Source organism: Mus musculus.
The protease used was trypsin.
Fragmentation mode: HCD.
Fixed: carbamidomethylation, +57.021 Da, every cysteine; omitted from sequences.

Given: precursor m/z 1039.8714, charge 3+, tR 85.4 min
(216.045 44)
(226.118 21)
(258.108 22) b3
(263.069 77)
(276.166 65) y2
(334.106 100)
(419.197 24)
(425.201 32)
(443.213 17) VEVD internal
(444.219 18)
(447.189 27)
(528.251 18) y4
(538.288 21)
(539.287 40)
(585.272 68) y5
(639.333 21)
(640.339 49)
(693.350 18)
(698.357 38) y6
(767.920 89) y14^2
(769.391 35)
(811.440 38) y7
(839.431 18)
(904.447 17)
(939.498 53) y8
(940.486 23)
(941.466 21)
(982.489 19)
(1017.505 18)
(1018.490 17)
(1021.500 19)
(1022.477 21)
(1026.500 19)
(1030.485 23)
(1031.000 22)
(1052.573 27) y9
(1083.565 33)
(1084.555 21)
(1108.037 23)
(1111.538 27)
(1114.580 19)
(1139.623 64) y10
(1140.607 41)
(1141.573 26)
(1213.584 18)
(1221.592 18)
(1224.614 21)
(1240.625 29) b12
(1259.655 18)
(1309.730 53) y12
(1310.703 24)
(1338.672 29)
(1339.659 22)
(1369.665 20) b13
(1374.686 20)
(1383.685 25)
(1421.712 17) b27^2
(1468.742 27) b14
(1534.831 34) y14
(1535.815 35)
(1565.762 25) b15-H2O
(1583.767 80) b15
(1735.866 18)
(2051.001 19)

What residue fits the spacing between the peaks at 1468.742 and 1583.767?
Here the gap is 115.025, a match for aspartate (D) with its residue mass of 115.027.

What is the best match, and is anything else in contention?
AEGLGNYSVHLVEVDPQGLSLQLLGHDTR - very strong

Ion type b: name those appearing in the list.
b3, b12, b13, b14, b15 and b27.

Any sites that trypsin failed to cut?
The peptide contains none.

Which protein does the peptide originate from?
L-fucose kinase (Fcsk, Q7TMC8), residues 1050 to 1078.